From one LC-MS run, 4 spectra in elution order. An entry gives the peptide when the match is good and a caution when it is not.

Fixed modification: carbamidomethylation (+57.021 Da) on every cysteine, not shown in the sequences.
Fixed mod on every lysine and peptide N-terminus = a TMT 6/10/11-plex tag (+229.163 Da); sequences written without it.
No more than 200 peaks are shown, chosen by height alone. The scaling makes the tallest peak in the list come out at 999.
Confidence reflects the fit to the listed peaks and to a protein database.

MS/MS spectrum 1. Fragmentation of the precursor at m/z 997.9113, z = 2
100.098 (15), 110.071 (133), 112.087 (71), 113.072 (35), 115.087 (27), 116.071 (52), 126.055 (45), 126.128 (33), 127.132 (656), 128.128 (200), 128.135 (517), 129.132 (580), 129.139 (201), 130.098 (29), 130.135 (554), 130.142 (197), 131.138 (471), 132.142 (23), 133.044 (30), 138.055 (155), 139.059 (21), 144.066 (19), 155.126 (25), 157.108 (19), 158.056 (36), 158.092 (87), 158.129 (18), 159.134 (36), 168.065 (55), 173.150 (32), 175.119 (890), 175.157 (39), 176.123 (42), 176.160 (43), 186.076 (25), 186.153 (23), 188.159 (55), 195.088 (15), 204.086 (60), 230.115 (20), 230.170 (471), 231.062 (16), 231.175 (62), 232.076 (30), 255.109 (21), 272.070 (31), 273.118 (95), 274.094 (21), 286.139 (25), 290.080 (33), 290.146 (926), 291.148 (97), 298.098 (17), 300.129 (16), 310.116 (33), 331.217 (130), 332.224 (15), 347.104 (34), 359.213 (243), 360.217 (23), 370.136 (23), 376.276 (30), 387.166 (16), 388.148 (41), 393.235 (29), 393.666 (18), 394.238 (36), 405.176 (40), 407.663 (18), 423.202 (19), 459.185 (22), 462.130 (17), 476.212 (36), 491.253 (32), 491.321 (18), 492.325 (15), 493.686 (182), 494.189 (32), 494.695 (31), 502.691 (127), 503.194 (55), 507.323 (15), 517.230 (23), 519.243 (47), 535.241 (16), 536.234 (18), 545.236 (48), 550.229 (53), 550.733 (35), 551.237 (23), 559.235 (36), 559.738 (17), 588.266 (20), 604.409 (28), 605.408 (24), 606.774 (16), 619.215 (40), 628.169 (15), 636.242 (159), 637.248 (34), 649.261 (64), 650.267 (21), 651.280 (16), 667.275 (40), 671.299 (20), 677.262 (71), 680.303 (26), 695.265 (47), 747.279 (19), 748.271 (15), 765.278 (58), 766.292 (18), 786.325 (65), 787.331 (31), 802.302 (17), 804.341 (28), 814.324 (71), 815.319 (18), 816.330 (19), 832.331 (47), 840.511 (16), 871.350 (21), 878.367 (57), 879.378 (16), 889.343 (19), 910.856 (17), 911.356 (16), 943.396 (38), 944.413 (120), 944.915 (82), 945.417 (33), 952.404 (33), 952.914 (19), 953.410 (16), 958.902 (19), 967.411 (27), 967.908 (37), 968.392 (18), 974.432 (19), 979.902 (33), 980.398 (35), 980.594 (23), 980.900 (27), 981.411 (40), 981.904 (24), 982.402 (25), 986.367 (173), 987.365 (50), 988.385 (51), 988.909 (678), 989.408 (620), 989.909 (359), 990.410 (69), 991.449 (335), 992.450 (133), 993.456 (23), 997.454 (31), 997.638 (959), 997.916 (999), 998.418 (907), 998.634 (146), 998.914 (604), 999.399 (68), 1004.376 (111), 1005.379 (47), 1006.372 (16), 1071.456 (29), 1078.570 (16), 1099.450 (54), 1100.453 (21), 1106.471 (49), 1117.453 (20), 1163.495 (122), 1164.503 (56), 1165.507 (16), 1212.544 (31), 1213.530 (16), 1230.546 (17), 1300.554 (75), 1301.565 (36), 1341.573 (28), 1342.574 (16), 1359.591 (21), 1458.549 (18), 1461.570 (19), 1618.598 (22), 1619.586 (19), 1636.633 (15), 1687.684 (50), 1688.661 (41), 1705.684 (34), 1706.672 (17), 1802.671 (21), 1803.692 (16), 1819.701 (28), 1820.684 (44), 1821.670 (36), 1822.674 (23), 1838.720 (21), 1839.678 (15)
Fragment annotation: y1 at 175.119, y2 at 290.146, y3 at 405.176, y4 at 476.212, y5 at 636.242, y6 at 765.278, y7 at 878.367, y8 at 991.449, y9 at 1106.471, y10 at 1163.495, y13 at 1636.633, b1 at 359.213, b2 at 519.243, b4 at 832.331, b5 at 889.343, b6 at 1004.376, b7 at 1117.453, b7(2+) at 559.235, b8 at 1230.546, b9 at 1359.591, b9(2+) at 680.303, b12 at 1705.684, b13 at 1820.684, b13(2+) at 910.856, y1-H2O at 157.108, y1-NH3 at 158.092, y2-NH3 at 273.118, y3-H2O at 387.166, y3-NH3 at 388.148, y4-NH3 at 459.185, y5-NH3 at 619.215, y6-H2O at 747.279, y6-NH3 at 748.271, y8-NH3 at 974.432, y9-NH3(2+) at 545.236, y12-H2O at 1458.549, y13-H2O at 1618.598, b4-H2O at 814.324, b5-H2O at 871.350, b6-H2O at 986.367, b7-H2O at 1099.450, b7-H2O(2+) at 550.229, b8-H2O at 1212.544, b8-H2O(2+) at 606.774, b9-H2O at 1341.573, b9-H2O(2+) at 671.299, b12-H2O at 1687.684, b13-H2O at 1802.671, a1 at 331.217, a2 at 491.253, a3 at 651.280, parent-H2O(2+) at 988.909, parent(2+) at 997.916, internal DD at 231.062, internal CA at 232.076, internal EC-H2O at 272.070, internal GDL at 286.139, internal EC at 290.080, internal CAD at 347.104, internal CADD at 462.130, immonium H at 110.071, immonium R-NH3 at 112.087, immonium C(cam) at 133.044, tag ion at 230.170, reporter at 126.128, reporter at 127.132, reporter at 128.128, reporter at 128.135, reporter at 129.132, reporter at 129.139, reporter at 130.135, reporter at 130.142, reporter at 131.138, reporter isotope at 132.142, y1 isotope at 176.123, tag ion isotope at 231.175, y2 isotope at 291.148, b1 isotope at 360.217, b7-H2O(2+) isotope at 550.733, b7-H2O(2+) 2nd isotope at 551.237, b7(2+) isotope at 559.738, y5 isotope at 637.248, y7 isotope at 879.378, b13(2+) isotope at 911.356, b6-H2O isotope at 987.365, parent-H2O(2+) isotope at 989.408, parent-H2O(2+) 2nd isotope at 989.909, parent-H2O(2+) 3rd isotope at 990.410, y8 isotope at 992.450, y8 2nd isotope at 993.456, parent(2+) isotope at 998.418, parent(2+) 2nd isotope at 998.914, b6 isotope at 1005.379, b7-H2O isotope at 1100.453, y10 isotope at 1164.503, y10 2nd isotope at 1165.507, b9-H2O isotope at 1342.574, b12 isotope at 1706.672
Candidate sequences:
* ECCH[Oxidation]GDLLECADDR	75%
Observed mass: 1993.808 Da

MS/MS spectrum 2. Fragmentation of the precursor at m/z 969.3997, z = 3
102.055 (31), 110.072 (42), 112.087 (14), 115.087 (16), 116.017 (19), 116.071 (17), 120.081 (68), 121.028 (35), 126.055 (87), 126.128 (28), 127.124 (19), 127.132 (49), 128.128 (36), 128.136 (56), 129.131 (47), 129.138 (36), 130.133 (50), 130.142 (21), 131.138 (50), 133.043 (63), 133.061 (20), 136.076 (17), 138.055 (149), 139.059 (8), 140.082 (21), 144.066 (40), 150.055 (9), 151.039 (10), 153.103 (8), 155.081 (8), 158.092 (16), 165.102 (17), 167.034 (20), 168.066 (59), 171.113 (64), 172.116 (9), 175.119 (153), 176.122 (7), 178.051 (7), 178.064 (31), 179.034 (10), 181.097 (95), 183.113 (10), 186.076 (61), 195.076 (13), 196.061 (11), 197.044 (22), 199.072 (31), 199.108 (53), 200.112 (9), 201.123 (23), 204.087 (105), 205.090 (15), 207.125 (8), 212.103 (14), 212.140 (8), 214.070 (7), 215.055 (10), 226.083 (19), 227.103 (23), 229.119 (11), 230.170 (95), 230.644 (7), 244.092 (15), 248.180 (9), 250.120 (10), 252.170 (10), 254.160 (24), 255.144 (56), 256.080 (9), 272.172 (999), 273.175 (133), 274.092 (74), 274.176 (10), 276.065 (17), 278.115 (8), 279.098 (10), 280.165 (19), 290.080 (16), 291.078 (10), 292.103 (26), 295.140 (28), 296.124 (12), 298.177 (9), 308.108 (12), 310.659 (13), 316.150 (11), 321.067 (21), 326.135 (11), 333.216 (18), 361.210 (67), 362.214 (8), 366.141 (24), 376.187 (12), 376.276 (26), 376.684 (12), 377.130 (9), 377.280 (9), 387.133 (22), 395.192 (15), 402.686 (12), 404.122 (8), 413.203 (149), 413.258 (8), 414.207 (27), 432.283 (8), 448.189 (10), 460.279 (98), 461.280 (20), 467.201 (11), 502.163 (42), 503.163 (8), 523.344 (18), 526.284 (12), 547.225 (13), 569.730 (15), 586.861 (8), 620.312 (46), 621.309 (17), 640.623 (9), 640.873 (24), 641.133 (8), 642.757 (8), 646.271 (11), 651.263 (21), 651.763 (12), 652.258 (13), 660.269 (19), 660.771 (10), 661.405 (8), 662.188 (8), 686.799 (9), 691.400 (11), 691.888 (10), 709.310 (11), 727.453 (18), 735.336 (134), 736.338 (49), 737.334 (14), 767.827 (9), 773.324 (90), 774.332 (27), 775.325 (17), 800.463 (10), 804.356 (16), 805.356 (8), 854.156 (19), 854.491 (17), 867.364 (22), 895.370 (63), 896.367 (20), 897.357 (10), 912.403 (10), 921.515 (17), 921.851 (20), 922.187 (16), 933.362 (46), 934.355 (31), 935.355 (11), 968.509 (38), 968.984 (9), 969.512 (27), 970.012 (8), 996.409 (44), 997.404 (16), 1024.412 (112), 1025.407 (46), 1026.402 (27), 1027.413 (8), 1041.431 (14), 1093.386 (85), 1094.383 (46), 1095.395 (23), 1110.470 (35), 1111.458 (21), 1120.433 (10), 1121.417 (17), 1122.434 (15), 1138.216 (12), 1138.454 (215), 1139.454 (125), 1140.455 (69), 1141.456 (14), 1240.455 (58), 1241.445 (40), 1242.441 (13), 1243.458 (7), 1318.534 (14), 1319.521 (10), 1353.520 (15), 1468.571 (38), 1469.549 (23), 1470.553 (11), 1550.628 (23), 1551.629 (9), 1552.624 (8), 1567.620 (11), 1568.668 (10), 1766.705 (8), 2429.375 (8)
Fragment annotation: y1 at 175.119, y2 at 272.172, y4 at 547.225, y6 at 773.324, y7 at 933.362, y8 at 1093.386, y9 at 1240.455, y10 at 1353.520, y11 at 1468.571, y12 at 1567.620, b1 at 361.210, b2 at 460.279, b3 at 620.312, b4 at 735.336, b5 at 895.370, b6 at 1024.412, b7 at 1138.454, b11 at 1550.628, y1-NH3 at 158.092, y2-H2O at 254.160, y2-NH3 at 255.144, y12-H2O(2+) at 775.325, y16-NH3(2+) at 996.409, b7-H2O at 1120.433, b7-NH3 at 1121.417, b9-H2O at 1318.534, b9-NH3 at 1319.521, a1 at 333.216, a2 at 432.283, internal PT-CO at 171.113, internal PT-H2O at 181.097, internal TV-H2O at 183.113, internal PT at 199.108, internal TV at 201.123, internal NP at 212.103, internal EN-H2O at 226.083, internal PE at 227.103, internal DL at 229.119, internal EN at 244.092, internal CD at 276.065, internal PTV-H2O at 280.165, internal CE at 290.080, internal PTV at 298.177, internal FC at 308.108, internal TVD at 316.150, internal CC at 321.067, internal DLF at 376.187, internal CPE at 387.133, internal CEN at 404.122, internal PTVD at 413.203, internal PECD at 502.163, internal PTVDL at 526.284, immonium E at 102.055, immonium R-NH3 at 112.087, immonium F at 120.081, immonium C(cam) at 133.043, tag ion at 230.170, reporter at 126.128, reporter at 127.124, reporter at 127.132, reporter at 128.128, reporter at 128.136, reporter at 129.131, reporter at 129.138, reporter at 130.133, reporter at 130.142, reporter at 131.138, internal PT-CO isotope at 172.116, y1 isotope at 176.122, internal PT isotope at 200.112, y2 isotope at 273.175, y2 2nd isotope at 274.176, b1 isotope at 362.214, internal PTVD isotope at 414.207, b2 isotope at 461.280, internal PECD isotope at 503.163, b4 isotope at 736.338, y6 isotope at 774.332, b5 isotope at 896.367, b6 isotope at 1025.407, b6 2nd isotope at 1026.402, b6 3rd isotope at 1027.413, y8 isotope at 1094.383, y8 2nd isotope at 1095.395, b7 isotope at 1139.454, b7 2nd isotope at 1140.455, b7 3rd isotope at 1141.456, b11 isotope at 1551.629, b11 2nd isotope at 1552.624
Candidate sequences:
* MVCDCENPTVDLFCCPECDPR with an M+3 precursor	99%
Mods: only the fixed ones
Observed mass: 2905.177 Da (M+3 peak)

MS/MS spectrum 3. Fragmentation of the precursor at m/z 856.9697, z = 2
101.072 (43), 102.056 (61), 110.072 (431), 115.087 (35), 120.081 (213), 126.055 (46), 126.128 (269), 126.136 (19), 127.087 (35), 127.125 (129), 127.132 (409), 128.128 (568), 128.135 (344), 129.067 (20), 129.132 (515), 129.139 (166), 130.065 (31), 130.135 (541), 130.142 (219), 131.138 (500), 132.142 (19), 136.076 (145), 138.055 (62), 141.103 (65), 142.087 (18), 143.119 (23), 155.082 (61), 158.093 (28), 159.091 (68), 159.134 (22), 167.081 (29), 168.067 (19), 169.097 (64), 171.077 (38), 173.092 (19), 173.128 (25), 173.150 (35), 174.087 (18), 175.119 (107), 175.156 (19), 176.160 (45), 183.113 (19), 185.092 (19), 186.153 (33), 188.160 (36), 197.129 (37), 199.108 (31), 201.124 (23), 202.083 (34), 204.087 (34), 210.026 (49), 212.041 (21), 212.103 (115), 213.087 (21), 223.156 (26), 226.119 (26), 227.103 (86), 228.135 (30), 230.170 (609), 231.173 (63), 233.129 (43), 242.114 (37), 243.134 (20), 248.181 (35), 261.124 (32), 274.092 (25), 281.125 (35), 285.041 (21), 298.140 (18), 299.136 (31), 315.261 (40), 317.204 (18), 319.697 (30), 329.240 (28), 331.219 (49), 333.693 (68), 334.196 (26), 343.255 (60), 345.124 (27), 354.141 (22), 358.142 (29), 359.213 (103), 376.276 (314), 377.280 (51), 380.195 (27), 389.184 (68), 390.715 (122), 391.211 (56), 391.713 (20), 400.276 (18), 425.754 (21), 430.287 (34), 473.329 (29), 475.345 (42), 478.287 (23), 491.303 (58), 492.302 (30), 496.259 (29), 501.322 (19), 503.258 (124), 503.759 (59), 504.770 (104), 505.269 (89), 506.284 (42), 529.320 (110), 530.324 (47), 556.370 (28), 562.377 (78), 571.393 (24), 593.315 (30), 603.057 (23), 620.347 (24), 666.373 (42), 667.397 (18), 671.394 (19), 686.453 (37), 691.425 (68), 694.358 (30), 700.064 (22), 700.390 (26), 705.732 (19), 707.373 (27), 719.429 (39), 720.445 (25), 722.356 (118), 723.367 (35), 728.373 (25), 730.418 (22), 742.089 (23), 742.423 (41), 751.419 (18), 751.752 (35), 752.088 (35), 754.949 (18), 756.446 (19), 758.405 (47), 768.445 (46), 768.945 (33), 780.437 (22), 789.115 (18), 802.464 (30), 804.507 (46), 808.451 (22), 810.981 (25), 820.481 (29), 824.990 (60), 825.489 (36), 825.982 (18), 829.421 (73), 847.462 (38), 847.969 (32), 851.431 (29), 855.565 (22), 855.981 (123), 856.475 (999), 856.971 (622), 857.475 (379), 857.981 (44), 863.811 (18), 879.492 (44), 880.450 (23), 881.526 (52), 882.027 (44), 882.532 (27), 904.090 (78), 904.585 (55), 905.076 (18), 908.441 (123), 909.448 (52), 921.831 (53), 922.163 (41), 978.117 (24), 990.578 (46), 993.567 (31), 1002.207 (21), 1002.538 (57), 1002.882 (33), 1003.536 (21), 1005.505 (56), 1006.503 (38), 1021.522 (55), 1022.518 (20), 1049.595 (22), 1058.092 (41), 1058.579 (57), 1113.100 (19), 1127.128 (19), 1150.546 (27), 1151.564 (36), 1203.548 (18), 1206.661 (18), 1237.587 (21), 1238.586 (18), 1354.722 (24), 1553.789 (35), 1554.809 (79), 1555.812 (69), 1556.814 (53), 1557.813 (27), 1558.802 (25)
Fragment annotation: y1 at 376.276, y2 at 475.345, y3 at 562.377, y4 at 691.425, y5 at 804.507, y6 at 990.578, y8 at 1206.661, b1 at 359.213, b2 at 506.284, b3 at 593.315, b4 at 722.356, b5 at 908.441, b6 at 1021.522, b8 at 1237.587, a1 at 331.219, a2 at 478.287, a4 at 694.358, parent-H2O(2+) at 847.462, parent(2+) at 856.475, immonium E at 102.056, immonium F at 120.081, immonium W at 159.091, tag ion at 230.170, reporter at 126.128, reporter at 126.136, reporter at 127.125, reporter at 127.132, reporter at 128.128, reporter at 128.135, reporter at 129.132, reporter at 129.139, reporter at 130.135, reporter at 130.142, reporter at 131.138, reporter isotope at 132.142, tag ion isotope at 231.173, y1 isotope at 377.280, parent-H2O(2+) isotope at 847.969, parent(2+) isotope at 856.971, parent(2+) 2nd isotope at 857.475, parent(2+) 3rd isotope at 857.981, b5 isotope at 909.448, b6 isotope at 1022.518, b8 isotope at 1238.586
Candidate sequences:
* EFSEWLESVK with an M+1 precursor	99%
Mods: only the fixed ones
Observed mass: 1711.925 Da (M+1 peak)

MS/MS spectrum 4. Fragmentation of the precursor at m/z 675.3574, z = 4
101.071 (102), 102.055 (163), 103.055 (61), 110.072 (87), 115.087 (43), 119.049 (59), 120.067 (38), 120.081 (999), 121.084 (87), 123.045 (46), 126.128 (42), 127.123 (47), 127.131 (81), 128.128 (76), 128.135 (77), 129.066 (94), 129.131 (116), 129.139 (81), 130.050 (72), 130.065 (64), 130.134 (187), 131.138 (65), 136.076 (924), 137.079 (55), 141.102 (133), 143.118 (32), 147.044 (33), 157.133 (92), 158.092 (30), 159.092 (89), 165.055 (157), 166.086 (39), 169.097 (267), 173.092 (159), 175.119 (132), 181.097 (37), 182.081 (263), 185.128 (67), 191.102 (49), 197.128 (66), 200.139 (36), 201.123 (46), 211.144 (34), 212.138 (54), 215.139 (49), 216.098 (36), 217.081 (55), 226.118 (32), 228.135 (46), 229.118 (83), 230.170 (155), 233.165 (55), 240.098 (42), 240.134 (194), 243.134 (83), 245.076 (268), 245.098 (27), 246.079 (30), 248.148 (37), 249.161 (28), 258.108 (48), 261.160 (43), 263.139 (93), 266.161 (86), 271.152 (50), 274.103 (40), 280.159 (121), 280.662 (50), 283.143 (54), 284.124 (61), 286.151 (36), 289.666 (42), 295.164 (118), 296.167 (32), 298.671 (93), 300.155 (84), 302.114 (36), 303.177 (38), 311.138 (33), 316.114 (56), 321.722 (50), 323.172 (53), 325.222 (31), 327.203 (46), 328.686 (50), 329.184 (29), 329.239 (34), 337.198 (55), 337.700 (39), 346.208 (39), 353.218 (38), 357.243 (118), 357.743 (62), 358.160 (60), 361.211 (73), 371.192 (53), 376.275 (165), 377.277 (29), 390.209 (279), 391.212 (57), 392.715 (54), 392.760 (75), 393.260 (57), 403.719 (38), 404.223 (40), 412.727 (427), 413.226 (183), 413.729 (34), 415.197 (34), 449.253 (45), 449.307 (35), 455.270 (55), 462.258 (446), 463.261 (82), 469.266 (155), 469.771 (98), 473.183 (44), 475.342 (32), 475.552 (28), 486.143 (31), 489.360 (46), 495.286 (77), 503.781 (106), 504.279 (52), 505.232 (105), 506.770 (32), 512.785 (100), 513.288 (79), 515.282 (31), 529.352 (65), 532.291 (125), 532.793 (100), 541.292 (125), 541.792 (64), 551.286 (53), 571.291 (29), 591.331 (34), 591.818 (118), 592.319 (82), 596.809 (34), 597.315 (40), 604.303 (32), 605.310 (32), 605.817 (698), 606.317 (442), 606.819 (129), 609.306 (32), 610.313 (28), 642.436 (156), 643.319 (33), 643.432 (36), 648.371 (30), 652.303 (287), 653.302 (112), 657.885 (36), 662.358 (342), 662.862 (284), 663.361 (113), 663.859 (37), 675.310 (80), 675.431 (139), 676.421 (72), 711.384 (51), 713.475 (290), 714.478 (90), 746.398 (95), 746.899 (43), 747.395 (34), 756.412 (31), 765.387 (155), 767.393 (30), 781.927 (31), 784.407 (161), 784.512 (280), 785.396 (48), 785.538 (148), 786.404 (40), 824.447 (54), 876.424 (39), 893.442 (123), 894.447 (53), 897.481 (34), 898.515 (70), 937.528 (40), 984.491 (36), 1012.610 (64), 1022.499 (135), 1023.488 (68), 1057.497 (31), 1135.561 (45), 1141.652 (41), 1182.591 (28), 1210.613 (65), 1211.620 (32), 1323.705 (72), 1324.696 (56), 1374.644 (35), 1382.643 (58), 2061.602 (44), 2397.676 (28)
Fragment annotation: y1 at 175.119, y2 at 303.177, y3 at 390.209, y4 at 505.232, y5 at 652.303, y6 at 765.387, y7 at 893.442, y8 at 1022.499, y9 at 1135.561, b3 at 495.286, b3(2+) at 248.148, b4(2+) at 298.671, b6 at 824.447, b6(2+) at 412.727, b7 at 937.528, b7(2+) at 469.266, b8(2+) at 512.785, b9(2+) at 541.292, b10 at 1210.613, b10(2+) at 605.817, b11 at 1323.705, b11(2+) at 662.358, b13(2+) at 746.398, b14(2+) at 781.927, y1-NH3 at 158.092, y2-NH3 at 286.151, y7-NH3 at 876.424, b4-H2O(2+) at 289.666, b5-H2O(2+) at 346.208, b6-H2O(2+) at 403.719, b8-H2O(2+) at 503.781, b9-H2O(2+) at 532.291, b10-H2O(2+) at 596.809, internal PAA at 240.134, internal SGE at 274.103, internal GEL at 300.155, internal LPAA at 353.218, internal LEQ at 371.192, immonium Q at 101.071, immonium E at 102.055, immonium H at 110.072, immonium F at 120.081, tag ion at 230.170, reporter at 126.128, reporter at 127.123, reporter at 127.131, reporter at 128.128, reporter at 128.135, reporter at 129.131, reporter at 129.139, reporter at 130.134, reporter at 131.138, immonium F isotope at 121.084, y3 isotope at 391.212, b6-H2O(2+) isotope at 404.223, b6(2+) isotope at 413.226, b6(2+) 2nd isotope at 413.729, b7(2+) isotope at 469.771, b8-H2O(2+) isotope at 504.279, b8(2+) isotope at 513.288, b9-H2O(2+) isotope at 532.793, b9(2+) isotope at 541.792, b10-H2O(2+) isotope at 597.315, b10(2+) isotope at 606.317, b10(2+) 2nd isotope at 606.819, y5 isotope at 653.302, b11(2+) isotope at 662.862, b11(2+) 2nd isotope at 663.361, b11(2+) 3rd isotope at 663.859, b13(2+) isotope at 746.899, b13(2+) 2nd isotope at 747.395, y7 isotope at 894.447, b10 isotope at 1211.620
Candidate sequences:
* GAHTLDLSGELPAALEQIFDSQR with an M+1 precursor	99%
Mods: only the fixed ones
Observed mass: 2697.400 Da (M+1 peak)

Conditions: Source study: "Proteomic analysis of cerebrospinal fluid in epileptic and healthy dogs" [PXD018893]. Taxon: Canis lupus familiaris. Cerebrospinal fluid proteomes of healthy dogs, dogs with idiopathic epilepsy with or without antiepileptic medication, and dogs with seizures due to structural brain abnormalities were compared. Individual samples were TMT-labelled and multiplexed with a pooled internal standard. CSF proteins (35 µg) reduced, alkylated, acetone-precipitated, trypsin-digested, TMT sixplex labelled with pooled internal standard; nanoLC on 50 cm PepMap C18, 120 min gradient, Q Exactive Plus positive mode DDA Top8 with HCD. Experimental condition: material: cerebrospinal fluid. The peptides come from proteins digested with trypsin. The data come from Q Exactive Plus.